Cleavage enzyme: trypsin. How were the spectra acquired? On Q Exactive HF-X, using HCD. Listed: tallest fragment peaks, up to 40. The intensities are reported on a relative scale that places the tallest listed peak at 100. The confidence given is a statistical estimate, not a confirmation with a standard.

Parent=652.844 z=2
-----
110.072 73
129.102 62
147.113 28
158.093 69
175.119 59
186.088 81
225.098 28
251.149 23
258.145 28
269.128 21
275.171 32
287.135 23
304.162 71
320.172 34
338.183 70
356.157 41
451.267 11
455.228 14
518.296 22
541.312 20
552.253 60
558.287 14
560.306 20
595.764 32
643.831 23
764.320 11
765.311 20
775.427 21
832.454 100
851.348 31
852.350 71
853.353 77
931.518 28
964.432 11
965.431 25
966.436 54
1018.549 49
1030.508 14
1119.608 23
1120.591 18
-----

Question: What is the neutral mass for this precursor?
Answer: Taking the proton mass 1.00728 off the m/z and then multiplying by 2 gives 1303.673 Da.

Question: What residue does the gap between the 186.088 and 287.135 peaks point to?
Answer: The gap equals 101.047 and corresponds to threonine (T), which has a residue mass of 101.048.

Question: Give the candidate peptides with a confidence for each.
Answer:
- NATSVGGTVKDQK (confidence 0.99)

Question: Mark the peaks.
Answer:
m/z 129.102: y1-H2O+
m/z 147.113: y1+
m/z 158.093: a2+
m/z 186.088: b2+
m/z 258.145: y2-NH3+
m/z 269.128: b3-H2O+
m/z 275.171: y2+
m/z 287.135: b3+
m/z 356.157: b4-H2O+
m/z 455.228: b5-H2O+
m/z 518.296: y4+
m/z 560.306: y11++
m/z 643.831: p-H2O++
m/z 775.427: y7+
m/z 832.454: y8+
m/z 931.518: y9+
m/z 1018.549: y10+
m/z 1030.508: b11+
m/z 1119.608: y11+
Probable co-eluting peptide: ISHLSGSGSGDER (2+), giving y1+ 175.119, y2+ 304.162, b3+ 338.183, b4+ 451.267, y8+ 764.320, y9+ 851.348, y10+ 964.432